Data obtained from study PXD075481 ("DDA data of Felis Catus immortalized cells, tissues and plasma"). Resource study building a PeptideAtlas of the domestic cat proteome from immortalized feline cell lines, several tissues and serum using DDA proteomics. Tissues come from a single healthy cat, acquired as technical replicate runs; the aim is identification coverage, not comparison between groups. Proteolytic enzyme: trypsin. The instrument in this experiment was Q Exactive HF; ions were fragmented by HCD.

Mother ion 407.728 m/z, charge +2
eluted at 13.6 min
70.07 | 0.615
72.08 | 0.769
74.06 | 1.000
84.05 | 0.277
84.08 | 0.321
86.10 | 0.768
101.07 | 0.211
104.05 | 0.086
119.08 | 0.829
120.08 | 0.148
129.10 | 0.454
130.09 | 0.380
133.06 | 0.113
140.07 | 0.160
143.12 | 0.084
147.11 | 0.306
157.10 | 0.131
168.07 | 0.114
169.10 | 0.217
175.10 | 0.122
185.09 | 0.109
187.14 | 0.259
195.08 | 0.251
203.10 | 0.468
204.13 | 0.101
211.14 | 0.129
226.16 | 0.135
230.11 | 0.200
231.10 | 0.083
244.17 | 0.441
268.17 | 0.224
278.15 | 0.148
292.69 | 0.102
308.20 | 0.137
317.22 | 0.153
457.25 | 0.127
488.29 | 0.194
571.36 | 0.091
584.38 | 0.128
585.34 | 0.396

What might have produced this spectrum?
TQPPLMK, probability 95%

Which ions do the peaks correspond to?
70.07: imm. P
74.06: a1
84.05: imm. Q-NH3
84.08: imm. K-NH3
86.10: imm. L/I
101.07: imm. Q
104.05: imm. M
129.10: y1-H2O
130.09: y1-NH3
147.11: y1
230.11: b2
278.15: y2
308.20: internal PPL
488.29: y4
585.34: y5